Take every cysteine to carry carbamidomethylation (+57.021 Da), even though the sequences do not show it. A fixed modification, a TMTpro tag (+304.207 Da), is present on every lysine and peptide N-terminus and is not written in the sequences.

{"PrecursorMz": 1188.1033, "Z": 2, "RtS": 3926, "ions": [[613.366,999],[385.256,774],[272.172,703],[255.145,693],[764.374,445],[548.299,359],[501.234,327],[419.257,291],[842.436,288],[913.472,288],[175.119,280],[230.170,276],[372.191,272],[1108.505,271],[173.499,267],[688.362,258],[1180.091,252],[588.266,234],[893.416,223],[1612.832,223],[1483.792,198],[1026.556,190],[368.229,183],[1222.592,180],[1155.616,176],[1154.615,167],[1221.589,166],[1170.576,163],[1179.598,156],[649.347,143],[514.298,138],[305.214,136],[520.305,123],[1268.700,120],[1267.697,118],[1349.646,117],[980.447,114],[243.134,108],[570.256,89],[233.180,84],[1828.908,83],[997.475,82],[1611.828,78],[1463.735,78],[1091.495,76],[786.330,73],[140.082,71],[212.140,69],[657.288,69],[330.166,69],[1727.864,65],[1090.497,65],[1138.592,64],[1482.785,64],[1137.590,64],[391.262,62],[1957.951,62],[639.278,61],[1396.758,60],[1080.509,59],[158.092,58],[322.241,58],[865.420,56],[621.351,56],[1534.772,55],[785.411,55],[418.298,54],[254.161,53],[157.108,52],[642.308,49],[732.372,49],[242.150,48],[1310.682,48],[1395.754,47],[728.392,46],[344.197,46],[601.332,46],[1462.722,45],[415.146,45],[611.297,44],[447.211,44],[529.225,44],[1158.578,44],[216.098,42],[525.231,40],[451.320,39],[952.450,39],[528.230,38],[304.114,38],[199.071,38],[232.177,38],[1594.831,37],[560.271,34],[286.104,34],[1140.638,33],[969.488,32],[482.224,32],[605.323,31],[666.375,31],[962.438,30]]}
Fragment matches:
613.37  y5
385.26  y3
272.17  y2
255.15  y2-NH3
764.37  b4
548.30  b2
419.26  b1
842.44  y8
913.47  y9
175.12  y1
1108.51  b7
1180.09  p-NH3++ 13C
893.42  b5
1026.56  y10
368.23  y3-NH3
1222.59  b8 13C
1155.62  y11 13C
1154.62  y11
1221.59  b8
1179.60  p-NH3++
649.35  b3
514.30  y4
305.21  intact tag
520.31  a2
1268.70  y12 13C
1267.70  y12
1349.65  b9
980.45  b6
243.13  internal EL
1611.83  y15
1463.74  b10 13C
1091.50  b7-H2O 13C
1090.50  b7-H2O
1138.59  y11-NH3 13C
1482.79  y14
1137.59  y11-NH3
391.26  a1
1396.76  y13 13C
1080.51  a7
158.09  y1-NH3
865.42  a5
621.35  a3
785.41  y7
254.16  y2-H2O
157.11  y1-H2O
242.15  internal QI
1395.75  y13
728.39  y6
1462.72  b10
216.10  internal SQ
952.45  a6
962.44  b6-H2O
ID: NETDESQIQLAGGDVELPR
Chance of being right: 0.99
Modified residues: only the fixed ones; Molecular formula: C93[13C]7H164N26[15N]2O38; Calculated mass: 2374.1937 Da; Precursor mass error: -0.7 ppm; Share of listed intensity explained: 69%; Cleavages seen: 18 of 18; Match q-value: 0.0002; Protein's organism: Rattus norvegicus

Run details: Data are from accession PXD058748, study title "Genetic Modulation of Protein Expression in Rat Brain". This one is from Rattus norvegicus. The sample: material: whole brain. Protein digestion was performed with trypsin. The fragmentation method was HCD, and the measurements were made on Orbitrap Fusion.